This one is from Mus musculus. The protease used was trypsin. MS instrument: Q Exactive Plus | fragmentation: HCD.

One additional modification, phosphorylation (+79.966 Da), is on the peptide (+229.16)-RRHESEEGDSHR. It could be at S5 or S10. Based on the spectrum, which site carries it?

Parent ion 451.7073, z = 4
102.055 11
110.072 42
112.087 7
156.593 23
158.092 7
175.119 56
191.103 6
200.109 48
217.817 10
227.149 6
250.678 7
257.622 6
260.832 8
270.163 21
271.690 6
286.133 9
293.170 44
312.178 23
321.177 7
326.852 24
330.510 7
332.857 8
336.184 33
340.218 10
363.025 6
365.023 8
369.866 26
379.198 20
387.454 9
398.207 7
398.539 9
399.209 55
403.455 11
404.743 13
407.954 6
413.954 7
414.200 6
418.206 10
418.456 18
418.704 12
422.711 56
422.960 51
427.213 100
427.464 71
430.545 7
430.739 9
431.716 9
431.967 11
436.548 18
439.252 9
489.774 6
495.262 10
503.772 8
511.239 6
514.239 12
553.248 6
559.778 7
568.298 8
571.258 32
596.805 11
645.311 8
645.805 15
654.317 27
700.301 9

Compatible with y3++ at 200.109, y3 at 399.209 and y5 at 571.258: S5. Not compatible: S10. S5 carries the modification: (+229.16)-RRHES(+79.97)EEGDSHR.

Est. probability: 99%
Annotation:
* 427.21 = parent-H3PO4++++
* 427.46 = parent-H3PO4++++ isotope
* 175.12 = y1
* 399.21 = y3
* 200.11 = y3++
* 110.07 = immonium H
* 571.26 = y5
* 654.32 = b9-H3PO4++
* 156.59 = y2++
* 312.18 = y2
* 270.16 = b4+++
* 404.74 = b4++
* 514.24 = y4
* 596.81 = b8-H3PO4++
* 102.06 = immonium E
* 340.22 = b3++
* 286.13 = y5++
* 700.30 = y6
* 439.25 = b5-H3PO4++
* 503.77 = b6-H3PO4++
* 568.30 = b7-H3PO4++
* 112.09 = immonium R-NH3
* 158.09 = y1-NH3
* 257.62 = y4++
* 553.25 = y5-H2O
* 191.10 = y3-H2O++
* 271.69 = b2++
* 227.15 = b3+++